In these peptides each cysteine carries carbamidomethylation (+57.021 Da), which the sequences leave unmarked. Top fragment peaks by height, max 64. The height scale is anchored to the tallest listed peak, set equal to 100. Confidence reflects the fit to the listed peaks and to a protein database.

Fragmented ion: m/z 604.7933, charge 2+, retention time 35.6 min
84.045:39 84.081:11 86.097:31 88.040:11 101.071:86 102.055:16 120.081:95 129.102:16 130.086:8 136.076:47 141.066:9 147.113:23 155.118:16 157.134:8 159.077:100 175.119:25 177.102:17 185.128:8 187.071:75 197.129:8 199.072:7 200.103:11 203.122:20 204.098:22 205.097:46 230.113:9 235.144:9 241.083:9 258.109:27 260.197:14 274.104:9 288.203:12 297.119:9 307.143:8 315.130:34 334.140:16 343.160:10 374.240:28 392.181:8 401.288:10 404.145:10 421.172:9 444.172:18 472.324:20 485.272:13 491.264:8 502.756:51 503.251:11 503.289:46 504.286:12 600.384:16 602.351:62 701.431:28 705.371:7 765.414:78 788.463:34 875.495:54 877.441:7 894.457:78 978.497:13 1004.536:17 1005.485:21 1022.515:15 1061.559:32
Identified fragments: 84.045 imm. E-H2O | 84.081 imm. K-NH3 | 86.097 imm. L/I | 88.040 a1+ | 101.071 imm. Q | 102.055 imm. E | 129.102 y1-H2O+ | 130.086 y1-NH3+ | 136.076 imm. Y | 147.113 y1+ | 159.077 a2+ | 187.071 b2+ | 200.103 internal-AQ | 230.113 internal-QE-CO | 258.109 internal-QE | 260.197 y2+ | 297.119 b3-H2O+ | 315.130 b3+ | 343.160 internal-VEN | 374.240 y3+ | 392.181 internal-EYV | 444.172 b4+ | 485.272 y4-H2O+ | 502.756 y8-H2O++ | 503.251 y8-NH3++ | 602.351 y5+ | 765.414 y6+ | 894.457 y7+ | 1005.485 y8-NH3+ | 1022.515 y8+
Proposed peptide: DAQEYVENLK 99%
Modifications: none
Chemical formula: C52H81N13O20
Calculated mass: 1207.5721 Da
Explained intensity: 59%
Backbone bonds with an ion: 7 of 9
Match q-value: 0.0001
Source protein: Probable guanosine-3',5'-bis(diphosphate) 3'-pyrophosphohydrolase (spoT, P74007)
Protein positions: 406-415
Likely also present: FGESSTQALIR, 2+, precursor 604.82. Ions: 175.119 y1+ | 205.097 b2+ | 288.203 y2+ | 334.140 b3+ | 401.288 y3+ | 421.172 b4+ | 472.324 y4+ | 600.384 y5+ | 701.431 y6+ | 788.463 y7+ | 875.495 y8+ | 1004.536 y9+ | 1061.559 y10+

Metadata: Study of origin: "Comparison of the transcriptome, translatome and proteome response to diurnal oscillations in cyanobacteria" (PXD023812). Organism of origin: Synechocystis sp. PCC 6803 substr. GT-I. Experimental condition: strain: PCC 6803 substrain GT-I; material: cells; medium: BG-11; setting: turbidostat photobioreactor, artificial day-night light regime, 7% CO2. Protease: trypsin. MS/MS on Q Exactive HF, fragmentation by HCD.